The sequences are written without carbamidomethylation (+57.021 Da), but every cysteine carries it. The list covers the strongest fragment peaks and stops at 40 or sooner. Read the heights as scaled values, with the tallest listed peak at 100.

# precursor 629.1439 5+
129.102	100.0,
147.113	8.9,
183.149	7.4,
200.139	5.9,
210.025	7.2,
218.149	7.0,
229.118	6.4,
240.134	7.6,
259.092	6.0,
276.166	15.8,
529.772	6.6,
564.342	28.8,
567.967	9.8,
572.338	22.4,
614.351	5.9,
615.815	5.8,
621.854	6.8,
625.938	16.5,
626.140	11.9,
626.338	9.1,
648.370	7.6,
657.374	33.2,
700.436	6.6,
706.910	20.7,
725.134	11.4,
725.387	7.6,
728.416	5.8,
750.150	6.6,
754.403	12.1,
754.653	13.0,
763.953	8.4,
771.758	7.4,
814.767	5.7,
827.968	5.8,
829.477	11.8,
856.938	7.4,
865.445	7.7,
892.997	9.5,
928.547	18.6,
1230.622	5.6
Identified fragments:
147.11,y1
218.15,y2
572.34,y5
700.44,y6
829.48,y7
928.55,y8
564.34,y10 2+
621.85,y11 2+
657.37,y12 2+
706.91,y13 2+
827.97,y15 2+
728.42,y20 3+
614.35,b5
529.77,b9 2+
1230.62,b11
615.82,b11 2+
865.45,b15 2+
129.10,y1-H2O
200.14,y2-H2O
648.37,y12-H2O 2+
856.94,b15-NH3 2+
229.12,VE internal
259.09,EE internal
Leading candidate: KVEEKSEEVATKEELVADAKVEKPEKAK (high)

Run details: organism=Homo sapiens. Conditions of this sample: clinical group: histologically normal; time: adult; material: frontal cortex; extract: basic reversed-phase peptide fractionation; method: basic reversed-phase fractionation, LTQ Orbitrap Elite; fraction: 05. Digestion: trypsin. Peptide fragmentation: HCD.